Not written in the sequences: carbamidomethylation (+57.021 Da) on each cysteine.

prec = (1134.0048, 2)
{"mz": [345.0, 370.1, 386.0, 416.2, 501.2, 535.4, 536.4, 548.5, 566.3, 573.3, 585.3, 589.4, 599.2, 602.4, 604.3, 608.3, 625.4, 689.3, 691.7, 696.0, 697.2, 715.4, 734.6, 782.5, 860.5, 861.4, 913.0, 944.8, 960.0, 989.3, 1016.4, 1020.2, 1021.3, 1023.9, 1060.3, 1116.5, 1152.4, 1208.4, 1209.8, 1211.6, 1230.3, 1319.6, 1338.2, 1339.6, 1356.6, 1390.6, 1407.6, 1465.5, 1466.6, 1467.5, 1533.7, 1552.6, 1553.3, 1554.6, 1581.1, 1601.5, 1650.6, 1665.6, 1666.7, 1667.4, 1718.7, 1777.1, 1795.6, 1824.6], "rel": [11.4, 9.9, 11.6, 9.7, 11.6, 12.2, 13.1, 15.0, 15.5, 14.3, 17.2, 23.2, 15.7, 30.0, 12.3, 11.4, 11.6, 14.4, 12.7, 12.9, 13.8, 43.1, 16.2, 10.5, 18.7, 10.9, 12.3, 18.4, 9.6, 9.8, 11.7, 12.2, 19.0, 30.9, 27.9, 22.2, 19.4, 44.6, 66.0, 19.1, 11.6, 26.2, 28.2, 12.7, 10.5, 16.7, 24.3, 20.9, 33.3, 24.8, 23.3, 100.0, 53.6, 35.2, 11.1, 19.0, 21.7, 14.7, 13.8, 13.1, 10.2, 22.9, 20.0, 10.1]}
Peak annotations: y7 (860.5); y10 (1208.4); y12 (1465.5); y13 (1552.6); b7 (715.4); b11 (1116.5); b13 (1407.6); y15-H2O (1718.7); b13-NH3 (1390.6); a4 (416.2); b6-NH3 or y5-NH3 (585.3); y5 or b6 (602.4); b15 or y14 (1665.6); y7 isotope (861.4)
First choice: TINDSAISEQGMCEEEQVAR
ID confidence: 0.90
Modifications: only the fixed ones
Elemental formula: C89H147N27O38S2
Calculated monoisotopic mass: 2265.9842 Da
Explained intensity: 29%
Bonds covered: 5 of 19
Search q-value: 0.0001
Protein match: Transcriptional regulator LsrR (lsrR, P76141)
Position in protein: 2-21
Organism: Escherichia coli
Measured neutral mass: 2265.995 Da

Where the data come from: The sample was prepared from Escherichia coli. Sample details: material: cells. Digested with trypsin. MS2 spectra: CID, acquired on LTQ Orbitrap Elite. The fragment scans are low resolution (about ±0.5 m/z).